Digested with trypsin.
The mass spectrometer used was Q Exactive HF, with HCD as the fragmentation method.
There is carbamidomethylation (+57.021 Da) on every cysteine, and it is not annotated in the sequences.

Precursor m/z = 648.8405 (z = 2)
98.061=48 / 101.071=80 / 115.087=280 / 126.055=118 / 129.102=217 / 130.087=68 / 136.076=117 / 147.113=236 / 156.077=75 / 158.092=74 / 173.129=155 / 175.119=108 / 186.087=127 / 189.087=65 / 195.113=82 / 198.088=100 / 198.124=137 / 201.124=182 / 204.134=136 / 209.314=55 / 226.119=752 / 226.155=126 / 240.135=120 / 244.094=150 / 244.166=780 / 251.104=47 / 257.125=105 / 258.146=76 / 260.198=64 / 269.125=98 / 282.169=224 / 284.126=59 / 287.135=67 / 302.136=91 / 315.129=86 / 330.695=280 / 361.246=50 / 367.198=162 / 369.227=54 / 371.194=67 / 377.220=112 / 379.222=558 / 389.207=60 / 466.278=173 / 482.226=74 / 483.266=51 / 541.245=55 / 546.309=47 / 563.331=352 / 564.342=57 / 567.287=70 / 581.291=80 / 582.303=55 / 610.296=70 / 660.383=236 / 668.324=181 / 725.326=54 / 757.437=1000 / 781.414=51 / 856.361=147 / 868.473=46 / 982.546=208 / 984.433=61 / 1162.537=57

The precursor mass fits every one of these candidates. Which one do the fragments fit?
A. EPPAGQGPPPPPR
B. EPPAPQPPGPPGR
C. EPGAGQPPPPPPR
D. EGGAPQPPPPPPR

Candidate D.

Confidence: 0.99
Peak annotations:
101.071,imm Q
158.092,y1-NH3
175.119,y1
186.087,internal GGA
226.119,internal GAP
244.094,b3
287.135,a4
315.129,b4
330.695,y6++
369.227,y3
379.222,y7++
466.278,y4
483.266,y9-NH3++
546.309,y5-NH3
563.331,y5
660.383,y6
757.437,y7
868.473,y8-NH3
982.546,y9